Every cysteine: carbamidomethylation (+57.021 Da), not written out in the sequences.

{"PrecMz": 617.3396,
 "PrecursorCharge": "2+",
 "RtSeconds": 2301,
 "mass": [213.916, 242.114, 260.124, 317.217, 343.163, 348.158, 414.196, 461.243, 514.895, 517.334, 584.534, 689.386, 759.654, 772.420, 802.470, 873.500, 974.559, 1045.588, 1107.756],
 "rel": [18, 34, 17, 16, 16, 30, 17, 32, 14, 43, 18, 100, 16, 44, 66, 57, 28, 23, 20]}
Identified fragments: 317.217 (y3 +GLK), 517.334 (y4 +K(+72.02)), 689.386 (y6 +GD), 802.470 (y7 +L), 873.500 (y8 +A), 974.559 (y9 +T), 1045.588 (y10 +A), 260.124 (b3 +TSA), 242.114 (b3-18), 343.163 (b4-18), 414.196 (b5-18)
Peptide candidates: {"TSATALGDK(+72.02)GLK": 0.75, "something unlisted": 0.25}
Measured neutral mass: 1232.665 Da

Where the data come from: Source species: Homo sapiens. Sample conditions: strain: HepG2; material: cells; health: hepatoblastoma; genotype: SIRT1 knockout; extract: lysine lactylation peptide enrichment (pan anti-Kla). Proteolysis was carried out with trypsin. Tandem mass spectra were obtained on Q Exactive HF by means of HCD fragmentation.